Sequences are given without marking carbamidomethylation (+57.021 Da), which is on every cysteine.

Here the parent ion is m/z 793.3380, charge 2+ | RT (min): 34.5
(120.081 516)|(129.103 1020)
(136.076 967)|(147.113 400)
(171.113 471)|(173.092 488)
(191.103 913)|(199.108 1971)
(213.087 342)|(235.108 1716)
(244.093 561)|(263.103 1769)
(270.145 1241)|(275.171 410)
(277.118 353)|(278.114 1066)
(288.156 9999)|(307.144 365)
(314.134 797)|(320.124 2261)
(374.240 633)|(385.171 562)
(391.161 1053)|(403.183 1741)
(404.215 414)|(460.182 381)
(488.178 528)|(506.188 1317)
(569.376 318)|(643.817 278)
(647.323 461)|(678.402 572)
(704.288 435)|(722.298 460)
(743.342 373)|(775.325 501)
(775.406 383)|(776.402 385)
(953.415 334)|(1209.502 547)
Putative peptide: YNVGTNDWDTESGK
Est. probability: 60%
Peak assignments: {"129.103": "y_1-H2O", "136.076": "imm(Y)", "147.113": "y_1", "278.114": "b_2", "403.183": "y_4-NH3", "1209.502": "y_11"}

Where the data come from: The sample was sourced from Actinia fragacea. The sample: extract: SDT buffer protein extract, trypsin digest. enzyme=trypsin. Spectra were recorded on Q Exactive HF using HCD fragmentation.